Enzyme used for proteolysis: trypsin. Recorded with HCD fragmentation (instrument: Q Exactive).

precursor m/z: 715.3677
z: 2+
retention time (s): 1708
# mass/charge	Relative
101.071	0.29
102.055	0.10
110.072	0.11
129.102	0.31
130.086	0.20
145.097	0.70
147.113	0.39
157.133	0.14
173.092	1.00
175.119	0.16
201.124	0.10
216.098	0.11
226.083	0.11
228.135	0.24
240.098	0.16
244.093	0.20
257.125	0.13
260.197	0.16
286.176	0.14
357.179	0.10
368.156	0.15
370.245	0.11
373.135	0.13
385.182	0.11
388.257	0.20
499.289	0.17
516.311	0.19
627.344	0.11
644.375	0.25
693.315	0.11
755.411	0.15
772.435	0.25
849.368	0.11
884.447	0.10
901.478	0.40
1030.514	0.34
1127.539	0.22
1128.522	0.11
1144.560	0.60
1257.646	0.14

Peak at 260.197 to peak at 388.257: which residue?
Between the peaks lies a gap of 128.060, matching glutamine (Q), for which the residue mass is 128.059.

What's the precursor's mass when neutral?
Neutral mass: 1428.721 Da; formula: (m/z − 1.00728) × 2.

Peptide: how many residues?
Peptide length = 12 residues.

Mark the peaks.
y1 (147.113) | y2 (260.197) | y3 (388.257) | y4 (516.311) | y5 (644.375) | y6 (772.435) | y7 (901.478) | y8 (1030.514) | y9 (1144.560) | y10 (1257.646) | b2 (173.092) | b3 (286.176) | y1-18 (129.102) | y1-17 (130.086) | y3-18 (370.245) | y4-17 (499.289) | y5-17 (627.344) | y6-17 (755.411) | y7-17 (884.447) | y9-17 (1127.539) | a2 (145.097) | NE-28 internal (216.098) | NE-18 internal (226.083) | IN internal (228.135) | NE internal (244.093) | QQ internal (257.125) | INE internal (357.179) | NEE internal (373.135) | QQQ internal (385.182) | immonium Q (101.071) | immonium E (102.055)

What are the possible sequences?
TAINEEQQQQLK [99%]